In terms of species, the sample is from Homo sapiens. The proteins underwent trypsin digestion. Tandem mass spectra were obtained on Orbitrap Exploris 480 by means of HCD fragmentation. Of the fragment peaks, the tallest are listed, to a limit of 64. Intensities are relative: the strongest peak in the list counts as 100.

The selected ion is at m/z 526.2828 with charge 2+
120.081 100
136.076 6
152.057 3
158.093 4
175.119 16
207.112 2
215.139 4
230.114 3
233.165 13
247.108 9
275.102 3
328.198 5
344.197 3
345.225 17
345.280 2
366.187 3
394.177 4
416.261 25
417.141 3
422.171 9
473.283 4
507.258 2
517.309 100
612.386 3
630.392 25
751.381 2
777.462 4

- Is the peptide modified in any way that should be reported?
  Yes (cyclisation to pyroglutamate on the N-terminus).

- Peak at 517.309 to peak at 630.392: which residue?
  Delta = 113.083; match: leucine or isoleucine (L/I) (residue mass 113.084).

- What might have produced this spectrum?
  (pyro)-QYFITAGLR
Match confidence: very strong

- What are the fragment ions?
  imm F = 120.081, imm Y = 136.076, y1-NH3 = 158.093, y1 = 175.119, int IT = 215.139, int TAG = 230.114, a2 = 247.108, b2 = 275.102, y3-NH3 = 328.198, y3 = 345.225, a3 = 394.177, y4 = 416.261, b3 = 422.171, y5 = 517.309, y6-H2O = 612.386, y6 = 630.392, y7 = 777.462